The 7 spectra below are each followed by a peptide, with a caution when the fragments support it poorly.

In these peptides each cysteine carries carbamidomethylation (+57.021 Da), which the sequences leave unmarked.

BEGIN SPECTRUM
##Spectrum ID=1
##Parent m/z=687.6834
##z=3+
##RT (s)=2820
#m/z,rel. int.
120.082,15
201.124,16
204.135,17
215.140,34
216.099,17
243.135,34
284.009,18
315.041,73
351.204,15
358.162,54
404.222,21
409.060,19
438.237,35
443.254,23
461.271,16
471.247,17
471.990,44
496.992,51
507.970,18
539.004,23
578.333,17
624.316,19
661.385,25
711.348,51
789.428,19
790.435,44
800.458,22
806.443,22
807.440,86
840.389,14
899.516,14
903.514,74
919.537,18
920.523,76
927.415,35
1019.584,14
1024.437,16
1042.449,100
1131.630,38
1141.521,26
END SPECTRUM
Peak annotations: y2 204.135, y3 351.204, y4 438.237, y5 624.316, y6 711.348, y7 840.389, y8 927.415, y9 1042.449, y10 1141.521, b5 578.333, b7 807.440, b7²⁺ 404.222, b8 920.523, b9 1019.584, y9-H2O 1024.437, b7-H2O 789.428, VT internal 201.124, F immonium 120.082
Best hit: LLN(deam)HVTQLVDSESWSFGK, fairly confident
Modifications: deamidation on N3
Elemental formula: C93H141N23O30
Bonds covered: 11 of 17
From protein: Sister chromatid cohesion protein DCC1 (DSCC1, Q9BVC3)
Organism: Homo sapiens

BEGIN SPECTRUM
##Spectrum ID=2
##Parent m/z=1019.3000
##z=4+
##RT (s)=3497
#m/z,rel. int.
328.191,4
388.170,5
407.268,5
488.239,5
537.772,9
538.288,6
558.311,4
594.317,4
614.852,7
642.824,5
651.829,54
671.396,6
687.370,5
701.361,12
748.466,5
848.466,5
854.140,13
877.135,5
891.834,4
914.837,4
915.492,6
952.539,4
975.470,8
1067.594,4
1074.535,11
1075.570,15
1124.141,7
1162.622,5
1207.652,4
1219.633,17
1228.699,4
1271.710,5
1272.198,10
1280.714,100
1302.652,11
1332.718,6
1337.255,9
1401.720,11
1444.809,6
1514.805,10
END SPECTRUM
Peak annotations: y3 407.268, y6 748.466, y9 1075.570, y9²⁺ 538.288, y10 1162.622, y11 1219.633, y12 1332.718, y19²⁺ 1067.594, y20²⁺ 1124.141, y23²⁺ 1280.714, y23³⁺ 854.140, y24²⁺ 1337.255, y24³⁺ 891.834, b5 388.170, b11 975.470, b11²⁺ 488.239, b12 1074.535, b12²⁺ 537.772, b13²⁺ 594.317, b14 1302.652, b14²⁺ 651.829, b15 1401.720, b15²⁺ 701.361, b16 1514.805, b26³⁺ 877.135, b27³⁺ 914.837, b28³⁺ 952.539, y16-NH3²⁺ 848.466, y23-H2O²⁺ 1271.710, y23-NH3²⁺ 1272.198, b14-H2O²⁺ 642.824, VLD internal 328.191
Best hit: AGGMATTGKEAVLDVIPTDIHQRAPVILGSPDDVLEFLK, fairly confident
Modifications: none
Elemental formula: C181H297N47O57S
Bonds covered: 16 of 38
From protein: Fructose-1,6-bisphosphatase 1 (FBP1, P09467)
Organism: Homo sapiens

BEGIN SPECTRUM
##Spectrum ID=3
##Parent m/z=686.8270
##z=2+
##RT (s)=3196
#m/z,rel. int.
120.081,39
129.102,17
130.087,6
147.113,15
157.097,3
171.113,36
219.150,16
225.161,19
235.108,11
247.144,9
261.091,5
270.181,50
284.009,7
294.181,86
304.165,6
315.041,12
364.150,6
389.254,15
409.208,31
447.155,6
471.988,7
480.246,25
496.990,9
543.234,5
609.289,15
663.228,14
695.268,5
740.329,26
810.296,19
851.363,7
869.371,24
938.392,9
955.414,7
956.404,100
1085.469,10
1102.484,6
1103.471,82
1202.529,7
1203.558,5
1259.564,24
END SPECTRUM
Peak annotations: y1 147.113, y2 294.181, y3 409.208, y4 480.246, y5 609.289, y6 740.329, y7 869.371, y8 956.404, y9 1103.471, y11 1259.564, b2 171.113, b3 270.181, y1-H2O 129.102, y1-NH3 130.087, y7-H2O 851.363, y8-H2O 938.392, y9-H2O 1085.469, y9-H2O²⁺ 543.234, GV internal 157.097, VF-CO internal 219.150, FS internal 235.108, VF internal 247.144, EM internal 261.091, GVF internal 304.165, FSE internal 364.150, MEAN(deam) internal 447.155, F immonium 120.081
Best hit: LGVFSEMEAN(deam)FK, confident
Modifications: deamidation on N10
Elemental formula: C62H93N13O20S
Bonds covered: 11 of 11
From protein: Acidic fibroblast growth factor intracellular-binding protein (FIBP, O43427)
Organism: Homo sapiens

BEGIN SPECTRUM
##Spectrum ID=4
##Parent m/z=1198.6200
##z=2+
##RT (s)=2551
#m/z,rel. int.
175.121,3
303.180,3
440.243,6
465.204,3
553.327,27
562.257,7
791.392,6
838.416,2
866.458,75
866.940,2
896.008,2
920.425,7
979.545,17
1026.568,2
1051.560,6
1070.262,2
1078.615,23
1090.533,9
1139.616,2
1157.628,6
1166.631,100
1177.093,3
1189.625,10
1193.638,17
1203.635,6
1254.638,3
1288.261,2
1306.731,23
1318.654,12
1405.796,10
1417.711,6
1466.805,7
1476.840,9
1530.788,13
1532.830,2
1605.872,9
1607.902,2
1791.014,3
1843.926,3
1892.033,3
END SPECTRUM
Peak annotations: y1 175.121, y2 303.180, y3 440.243, y4 553.327, y7 866.458, y8 979.545, y9 1078.615, y10 1193.638, y11 1306.731, y12 1405.796, y13 1476.840, y14 1605.872, y16 1791.014, y16²⁺ 896.008, y17 1892.033, b9 791.392, b10 920.425, b12 1090.533, b13 1203.635, b14 1318.654, b15 1417.711, b16 1530.788, b19 1843.926, b13-CH4SO 1139.616, b14-CH4SO 1254.638, b16-CH4SO 1466.805, parent-CH4SO²⁺ 1166.631, parent-H2O²⁺ 1189.625
Best hit: AGGM(ox)ATTGKEAVLDVIPTDIHQR, confident
Modifications: oxidation on M4
Elemental formula: C101H170N30O35S
Bonds covered: 14 of 22
From protein: Fructose-1,6-bisphosphatase 1 (FBP1, P09467)
Organism: Homo sapiens

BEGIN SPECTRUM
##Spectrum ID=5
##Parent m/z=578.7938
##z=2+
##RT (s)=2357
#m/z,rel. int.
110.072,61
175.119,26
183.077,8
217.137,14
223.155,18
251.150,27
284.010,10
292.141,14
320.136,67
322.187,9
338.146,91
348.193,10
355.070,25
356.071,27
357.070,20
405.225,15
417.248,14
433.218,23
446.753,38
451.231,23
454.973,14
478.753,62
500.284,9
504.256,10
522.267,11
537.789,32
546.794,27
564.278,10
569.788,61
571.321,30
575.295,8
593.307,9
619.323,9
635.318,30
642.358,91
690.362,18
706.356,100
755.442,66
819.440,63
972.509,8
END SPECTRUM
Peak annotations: y1 175.119, y3 417.248, y4 564.278, y5 635.318, y6 706.356, y7 819.440, y8²⁺ 478.753, b3 338.146, b4 451.231, b5 522.267, b6 593.307, y4-CH4SO 500.284, y5-CH4SO 571.321, y6-CH4SO 642.358, y7-CH4SO 755.442, y8-CH4SO²⁺ 446.753, b2-H2O 183.077, b3-H2O 320.136, b4-H2O 433.218, b5-H2O 504.256, b6-H2O 575.295, parent-CH4SO²⁺ 546.794, parent-H2O²⁺ 569.788, HL-CO internal 223.155, HL internal 251.150, AHL internal 322.187, H immonium 110.072
Best hit: EAHLAAM(ox)LER, confident
Modifications: oxidation on M7
Elemental formula: C48H81N15O16S
Bonds covered: 7 of 9
From protein: Stathmin-4 (STMN4, Q9H169)
Organism: Homo sapiens

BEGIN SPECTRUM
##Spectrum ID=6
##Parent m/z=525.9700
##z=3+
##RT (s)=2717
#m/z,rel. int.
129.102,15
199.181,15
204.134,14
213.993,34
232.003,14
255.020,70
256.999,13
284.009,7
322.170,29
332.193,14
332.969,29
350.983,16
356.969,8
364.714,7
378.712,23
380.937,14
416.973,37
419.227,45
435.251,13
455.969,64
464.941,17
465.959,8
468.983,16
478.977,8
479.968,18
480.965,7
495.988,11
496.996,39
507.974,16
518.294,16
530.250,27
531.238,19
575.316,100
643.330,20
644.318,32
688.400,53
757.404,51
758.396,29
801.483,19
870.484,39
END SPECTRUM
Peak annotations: y2 204.134, y4 332.193, y5 419.227, y6 518.294, y7 575.316, y8 688.400, y9 801.483, y1-H2O 129.102, b5-H2O 530.250, b6-H2O 643.330, b6-NH3 644.318, b6-H2O²⁺ 322.170, b7-NH3 757.404, b7-H2O²⁺ 378.712, b8-NH3 870.484, b8-H2O²⁺ 435.251
Best hit: QPQGHLLLIGVSGAGK selected as M+1, doubtful; or Q(deam)PQGHLLLIGVSGAGK, doubtful; or QPQ(deam)GHLLLIGVSGAGK, doubtful
From protein: Cytoplasmic dynein 1 heavy chain 1 (DYNC1H1, Q14204)
Organism: Homo sapiens

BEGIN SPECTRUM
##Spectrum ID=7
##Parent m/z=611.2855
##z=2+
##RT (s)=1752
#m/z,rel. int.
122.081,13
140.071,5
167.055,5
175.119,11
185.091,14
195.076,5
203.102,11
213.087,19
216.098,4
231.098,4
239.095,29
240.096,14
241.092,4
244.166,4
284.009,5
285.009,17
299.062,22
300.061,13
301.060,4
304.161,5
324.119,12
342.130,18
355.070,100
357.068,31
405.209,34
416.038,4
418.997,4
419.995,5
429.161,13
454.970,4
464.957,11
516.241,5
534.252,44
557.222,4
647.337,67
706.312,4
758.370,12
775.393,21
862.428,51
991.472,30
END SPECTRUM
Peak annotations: y1 175.119, y2 304.161, y3 405.209, y4 534.252, y5 647.337, y6 775.393, y7 862.428, y8 991.472, b2 231.098, y4-H2O 516.241, y6-NH3 758.370, b2-H2O 213.087, b3-H2O 342.130, b4-H2O 429.161, b5-H2O 557.222, a2 203.102, SQ internal 216.098
Best hit: ETQ(deam)SQLETER, confident
Modifications: deamidation on Q3
Elemental formula: C48H80N14O23
Bonds covered: 8 of 9
From protein: Desmoplakin (DSP, P15924)
Organism: Homo sapiens

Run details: This sample is of Homo sapiens origin. Protease used: trypsin. The fragments were produced by HCD.